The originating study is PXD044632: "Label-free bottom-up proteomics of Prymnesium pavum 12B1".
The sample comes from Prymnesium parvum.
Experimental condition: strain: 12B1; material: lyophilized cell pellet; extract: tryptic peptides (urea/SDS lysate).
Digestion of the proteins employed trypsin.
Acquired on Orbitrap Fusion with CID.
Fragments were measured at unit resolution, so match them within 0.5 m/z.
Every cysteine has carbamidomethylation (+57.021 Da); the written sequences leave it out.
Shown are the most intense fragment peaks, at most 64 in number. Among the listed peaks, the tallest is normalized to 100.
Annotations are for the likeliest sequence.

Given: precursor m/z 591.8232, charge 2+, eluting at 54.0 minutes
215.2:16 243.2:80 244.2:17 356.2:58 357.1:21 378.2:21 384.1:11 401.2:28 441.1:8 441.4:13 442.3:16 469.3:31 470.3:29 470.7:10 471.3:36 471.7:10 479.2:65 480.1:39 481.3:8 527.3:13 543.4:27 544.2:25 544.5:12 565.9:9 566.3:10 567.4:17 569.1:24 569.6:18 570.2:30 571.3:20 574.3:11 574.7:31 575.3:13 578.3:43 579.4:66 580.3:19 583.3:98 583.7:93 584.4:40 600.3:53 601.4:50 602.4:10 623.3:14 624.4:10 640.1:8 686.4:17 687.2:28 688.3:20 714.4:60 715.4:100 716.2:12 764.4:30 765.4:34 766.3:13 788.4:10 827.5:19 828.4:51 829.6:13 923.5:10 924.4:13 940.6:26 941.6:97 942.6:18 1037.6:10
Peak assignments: 543.4 (y5); 600.3 (y6); 714.4 (y7); 827.5 (y8); 940.6 (y9); 243.2 (b2); 356.2 (b3); 469.3 (b4); 923.5 (y9-NH3); 566.3 (b5-NH3); 623.3 (b6-NH3); 215.2 (a2); 441.4 (a4)
Leading candidate: IELLNGPNNAK
P(correct): 99%
Other contenders: none
PTMs: none; Chemical formula: C51H87N15O17; Precursor mass error: -7.3 ppm; Share of listed intensity explained: 22%; Bond coverage: 5 of 10; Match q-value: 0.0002; From protein: Beta-mannosidase (AB1Y20_002915, A0AB34JBR4); Protein positions: 218-228; Neutral mass: 1181.632 Da; Order not fixed by the main ion series: I1-E2, P7-K11